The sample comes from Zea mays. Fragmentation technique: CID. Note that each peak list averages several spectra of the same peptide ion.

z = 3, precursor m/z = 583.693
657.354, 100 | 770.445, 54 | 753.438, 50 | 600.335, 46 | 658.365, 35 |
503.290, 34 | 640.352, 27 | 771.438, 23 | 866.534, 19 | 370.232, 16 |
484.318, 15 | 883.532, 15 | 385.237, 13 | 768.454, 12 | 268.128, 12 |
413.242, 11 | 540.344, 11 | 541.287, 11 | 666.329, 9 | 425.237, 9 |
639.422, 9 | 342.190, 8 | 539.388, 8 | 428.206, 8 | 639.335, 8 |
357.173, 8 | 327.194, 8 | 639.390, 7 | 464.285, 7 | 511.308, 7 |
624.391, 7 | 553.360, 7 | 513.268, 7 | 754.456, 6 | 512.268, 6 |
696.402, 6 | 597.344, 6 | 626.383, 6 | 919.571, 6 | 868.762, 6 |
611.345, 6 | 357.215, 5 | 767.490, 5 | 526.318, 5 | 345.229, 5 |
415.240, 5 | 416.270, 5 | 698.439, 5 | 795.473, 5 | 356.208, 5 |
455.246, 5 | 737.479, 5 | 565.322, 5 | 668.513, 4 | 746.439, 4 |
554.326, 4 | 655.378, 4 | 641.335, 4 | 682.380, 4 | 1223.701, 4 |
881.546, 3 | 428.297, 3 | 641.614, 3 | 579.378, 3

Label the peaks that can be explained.
345.229 → y(3)
416.270 → y(4)
503.290 → y(5)
600.335 → y(6)
657.354 → y(7)
770.445 → y(8)
883.532 → y(9)
1223.701 → y(13)
413.242 → b(4)
526.318 → b(5)
639.422 → b(6)
696.402 → b(7)
753.438 → b(8)
866.534 → b(9)
639.335 → y(7)-H2O
640.352 → y(7)-NH3
385.237 → a(4)
658.365 → y(7) isotope
771.438 → y(8) isotope

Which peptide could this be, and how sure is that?
VIAEIIGGILLGPSALGR, probability 99%

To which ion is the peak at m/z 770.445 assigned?
m/z 770.445 is labelled y(8), which refers to the last 8 residues (LGPSALGR), charge 1+.